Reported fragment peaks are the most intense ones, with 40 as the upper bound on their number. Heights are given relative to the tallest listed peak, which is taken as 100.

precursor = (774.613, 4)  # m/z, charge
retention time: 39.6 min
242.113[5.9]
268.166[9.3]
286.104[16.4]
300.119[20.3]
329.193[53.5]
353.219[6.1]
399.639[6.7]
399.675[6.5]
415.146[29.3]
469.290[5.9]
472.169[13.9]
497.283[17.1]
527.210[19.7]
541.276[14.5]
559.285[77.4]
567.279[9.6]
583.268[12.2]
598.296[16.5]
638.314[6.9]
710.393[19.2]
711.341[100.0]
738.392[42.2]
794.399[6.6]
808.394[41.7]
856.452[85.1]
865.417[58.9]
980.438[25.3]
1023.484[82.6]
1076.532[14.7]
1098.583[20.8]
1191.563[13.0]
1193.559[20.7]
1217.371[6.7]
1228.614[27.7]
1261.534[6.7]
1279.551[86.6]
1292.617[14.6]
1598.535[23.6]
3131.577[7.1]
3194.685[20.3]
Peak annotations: y7+ = 711.341, y13+ = 1279.551, b11+ = 1023.484, y9+ = 865.417, y3+ = 329.193, b8+ = 738.392, y8+ = 808.394, internal P[Oxidation]GED = 415.146, y10+ = 980.438, b13+ = 1193.559, internal P[Oxidation]GE = 300.119, internal P[Oxidation]GAP[Oxidation]GD = 527.210, a8+ = 710.393, b5+ = 497.283, y6+ = 598.296, internal P[Oxidation]GD = 286.104, y5+ = 541.276, internal P[Oxidation]GEDG = 472.169, internal P[Oxidation]GPIGE = 567.279, internal GPI = 268.166, y13-H2O+ = 1261.534, a5+ = 469.290, internal P[Oxidation]GA = 242.113
Putative peptide: GRP[Oxidation]GIP[Oxidation]GAP[Oxidation]GDP[Oxidation]GPIGEAGVP[Oxidation]GEDGPP[Oxidation]GPDGPR
Probability correct: 0.35

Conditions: The biological material was derived from Schistosoma mansoni. Sample details: material: esophageal fragment; time: adult, 45 days after mouse infection. Protease: trypsin.